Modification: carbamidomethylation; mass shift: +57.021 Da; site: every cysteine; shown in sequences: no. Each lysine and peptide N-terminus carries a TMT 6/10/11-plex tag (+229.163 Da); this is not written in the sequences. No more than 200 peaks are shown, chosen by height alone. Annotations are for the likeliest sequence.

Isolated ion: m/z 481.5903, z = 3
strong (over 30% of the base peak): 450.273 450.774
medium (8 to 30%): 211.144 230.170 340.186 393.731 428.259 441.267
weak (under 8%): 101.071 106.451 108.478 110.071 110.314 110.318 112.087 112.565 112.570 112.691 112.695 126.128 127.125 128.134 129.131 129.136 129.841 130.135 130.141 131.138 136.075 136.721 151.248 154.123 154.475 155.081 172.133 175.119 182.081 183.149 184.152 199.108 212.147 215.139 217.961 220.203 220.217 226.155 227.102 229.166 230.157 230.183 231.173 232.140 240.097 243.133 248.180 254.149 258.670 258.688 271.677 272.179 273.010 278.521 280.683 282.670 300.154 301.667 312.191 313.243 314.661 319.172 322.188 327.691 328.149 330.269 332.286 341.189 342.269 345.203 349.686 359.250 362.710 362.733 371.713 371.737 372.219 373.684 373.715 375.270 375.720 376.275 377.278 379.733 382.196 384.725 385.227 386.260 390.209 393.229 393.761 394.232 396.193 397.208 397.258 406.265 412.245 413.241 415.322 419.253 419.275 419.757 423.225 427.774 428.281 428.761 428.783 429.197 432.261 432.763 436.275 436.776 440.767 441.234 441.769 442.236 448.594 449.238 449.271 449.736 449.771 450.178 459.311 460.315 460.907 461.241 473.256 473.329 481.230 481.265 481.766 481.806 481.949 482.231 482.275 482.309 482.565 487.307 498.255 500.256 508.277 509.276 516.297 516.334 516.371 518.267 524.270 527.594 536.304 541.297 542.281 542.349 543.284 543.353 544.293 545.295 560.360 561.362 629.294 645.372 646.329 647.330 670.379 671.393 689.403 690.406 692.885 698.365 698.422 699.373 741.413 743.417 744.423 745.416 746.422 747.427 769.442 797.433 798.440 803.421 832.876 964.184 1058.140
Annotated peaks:
mz,ion
175.119,y1
232.140,y2
319.172,y3
390.209,y4
518.267,y5
646.329,y6
473.256,b2
544.293,b3
698.365,b5
797.433,b6
500.256,y5-18
629.294,y6-17
314.661,y6-18^2
441.234,y9-18^2
516.297,a3
769.442,a6
101.071,imm. Q
112.087,imm. R-17
230.170,whole tag
126.128,reporter
127.125,reporter
128.134,reporter
129.131,reporter
129.136,reporter
130.135,reporter
130.141,reporter
131.138,reporter
231.173,whole tag M+1
545.295,b3 M+1
647.330,y6 M+1
699.373,b5 M+1
798.440,b6 M+1
Assignment: DQAPGVQQASGR
Confidence: good, 85%
Mods: only the fixed ones | Formula: C56[13C]4H100N19[15N]O21 | Precursor error: +1.0 ppm | Matched intensity: 13% | Cleavages seen: 9 of 11 | Precursor neutral mass: 1441.749 Da

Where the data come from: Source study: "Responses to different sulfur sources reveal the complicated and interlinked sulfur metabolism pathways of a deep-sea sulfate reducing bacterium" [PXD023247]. The material is from Oceanidesulfovibrio marinus. Recorded for this sample: run type: fraction series; strain: CS1; material: cells. Digestion protease: trypsin. Note that the data were acquired on Q Exactive Plus with HCD fragmentation.